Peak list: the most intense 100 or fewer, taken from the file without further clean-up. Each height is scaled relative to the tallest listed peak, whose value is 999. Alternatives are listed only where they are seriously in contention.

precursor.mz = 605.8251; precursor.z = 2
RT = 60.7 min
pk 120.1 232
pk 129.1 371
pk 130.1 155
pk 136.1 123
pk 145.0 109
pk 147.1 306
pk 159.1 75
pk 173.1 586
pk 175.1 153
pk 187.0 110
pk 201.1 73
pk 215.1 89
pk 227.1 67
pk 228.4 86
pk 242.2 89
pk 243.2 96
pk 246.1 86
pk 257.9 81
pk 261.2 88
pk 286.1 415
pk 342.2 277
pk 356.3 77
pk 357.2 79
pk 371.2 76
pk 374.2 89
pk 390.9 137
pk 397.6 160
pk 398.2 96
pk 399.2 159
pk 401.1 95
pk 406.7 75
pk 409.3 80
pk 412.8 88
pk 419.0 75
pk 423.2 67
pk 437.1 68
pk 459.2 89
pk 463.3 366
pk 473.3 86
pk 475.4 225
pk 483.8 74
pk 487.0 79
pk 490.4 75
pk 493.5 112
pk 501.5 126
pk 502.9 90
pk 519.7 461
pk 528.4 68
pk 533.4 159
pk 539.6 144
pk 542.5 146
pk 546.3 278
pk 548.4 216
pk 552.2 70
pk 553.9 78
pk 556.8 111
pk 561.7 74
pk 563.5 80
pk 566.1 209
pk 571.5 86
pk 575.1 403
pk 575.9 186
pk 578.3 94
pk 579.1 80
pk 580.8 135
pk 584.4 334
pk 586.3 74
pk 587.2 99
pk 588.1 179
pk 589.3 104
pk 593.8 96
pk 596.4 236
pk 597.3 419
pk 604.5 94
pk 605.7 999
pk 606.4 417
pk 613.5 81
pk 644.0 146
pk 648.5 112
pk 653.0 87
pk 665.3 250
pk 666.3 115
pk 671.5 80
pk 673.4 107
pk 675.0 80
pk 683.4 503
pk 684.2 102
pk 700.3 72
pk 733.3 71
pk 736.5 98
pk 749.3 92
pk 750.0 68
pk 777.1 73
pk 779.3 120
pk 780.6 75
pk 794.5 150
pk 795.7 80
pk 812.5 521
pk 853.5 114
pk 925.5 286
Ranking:
* [Carbamyl]-EILEHATNLK, 90%
Chemical formula: C52H87N15O18
Error: +0.2 ppm
Share of listed intensity explained: 36%
Cleavages seen: 8 of 9
Precursor neutral mass: 1209.636 Da
Identified fragments: y1-H2O = 129.1; a1 = 145.0; y1 = 147.1; b1 = 173.1; y2-H2O = 242.2; y2-NH3 = 243.2; b2 = 286.1; y6^2 = 342.2; y3-H2O = 356.3; y3-NH3 = 357.2; a3 = 371.2; y3 = 374.2; b3 = 399.2; y8^2 = 463.3; y4 = 475.4; y9^2 = 519.7; y5 = 546.3; b5 = 665.3; b5 isotope = 666.3; y6 = 683.4; y6 isotope = 684.2; y7 = 812.5; y8 = 925.5

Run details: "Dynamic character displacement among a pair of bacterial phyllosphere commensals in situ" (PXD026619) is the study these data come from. Species listed for the study: Rhizobium sp. Leaf68 and Sphingomonas sp. Leaf257. Protease for the digest: trypsin. Peptides were fragmented with HCD and the spectra were recorded on Orbitrap Fusion. Fragment masses are of low resolution, good to about 0.5 m/z.